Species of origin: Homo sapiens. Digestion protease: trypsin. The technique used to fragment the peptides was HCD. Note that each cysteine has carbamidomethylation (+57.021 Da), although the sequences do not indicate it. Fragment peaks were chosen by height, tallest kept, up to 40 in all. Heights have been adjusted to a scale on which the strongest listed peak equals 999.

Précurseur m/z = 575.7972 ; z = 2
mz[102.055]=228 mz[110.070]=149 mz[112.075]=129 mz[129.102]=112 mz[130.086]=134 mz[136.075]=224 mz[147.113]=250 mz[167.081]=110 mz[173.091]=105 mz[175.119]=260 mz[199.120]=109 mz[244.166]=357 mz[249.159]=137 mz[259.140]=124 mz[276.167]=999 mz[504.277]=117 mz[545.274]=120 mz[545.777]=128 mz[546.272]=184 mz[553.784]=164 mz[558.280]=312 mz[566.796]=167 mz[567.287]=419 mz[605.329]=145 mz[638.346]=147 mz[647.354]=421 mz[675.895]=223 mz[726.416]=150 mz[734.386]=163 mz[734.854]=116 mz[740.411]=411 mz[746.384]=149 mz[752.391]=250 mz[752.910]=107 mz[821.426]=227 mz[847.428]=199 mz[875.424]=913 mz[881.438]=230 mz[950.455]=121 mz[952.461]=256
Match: [+42.0106]-RAEFTVETR
Posterior probability: 99%
PTMs: acetylation on the N-terminus
Molecular formula: C49H79N15O17
Share of listed intensity explained: 50%
Bond coverage: 8 of 8
Precursor neutral mass: 1149.580 Da
Explained peaks: 276.167 (y2); 875.424 (b7); 567.287 (parent-NH3^2+); 175.119 (y1); 752.391 (y6); 881.438 (y7); 102.055 (imm E); 847.428 (a7); 546.272 (b4); 566.796 (parent-H2O^2+); 734.386 (y6-H2O); 746.384 (b6); 605.329 (y5); 259.140 (y2-NH3); 504.277 (y4); 199.120 (b1)